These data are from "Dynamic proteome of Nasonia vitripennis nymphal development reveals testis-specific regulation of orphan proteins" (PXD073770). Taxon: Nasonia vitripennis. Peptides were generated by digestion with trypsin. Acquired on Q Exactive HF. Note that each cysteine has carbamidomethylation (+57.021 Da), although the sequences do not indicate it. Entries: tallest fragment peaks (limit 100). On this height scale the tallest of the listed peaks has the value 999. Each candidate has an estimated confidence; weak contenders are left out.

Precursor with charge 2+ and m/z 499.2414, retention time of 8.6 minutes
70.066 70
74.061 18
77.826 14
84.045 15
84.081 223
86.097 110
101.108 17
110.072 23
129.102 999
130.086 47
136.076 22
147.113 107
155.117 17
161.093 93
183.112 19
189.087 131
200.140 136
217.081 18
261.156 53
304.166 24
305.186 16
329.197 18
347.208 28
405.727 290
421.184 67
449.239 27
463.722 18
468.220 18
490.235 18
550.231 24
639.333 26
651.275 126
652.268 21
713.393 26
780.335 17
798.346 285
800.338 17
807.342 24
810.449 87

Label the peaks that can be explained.
y1-H2O = 129.10, y6 = 798.35, Imm-K-NH3 = 84.08, b2 = 200.14, y5 = 651.28, y1 = 147.11, y3 = 421.18, y2 = 261.16, y1-NH3 = 130.09, b3 = 347.21, y4 = 550.23, b2-NH3 = 183.11, p-H2O++ = 490.24, Imm-T = 74.06, b3-H2O = 329.20, y7++ = 463.72, y6-H2O = 780.34, Imm-K = 101.11, Imm-E-H2O = 84.05

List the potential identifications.
AKFTECNK - confident, 99%

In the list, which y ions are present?
y1, y2, y3, y4, y5, y6 and y7.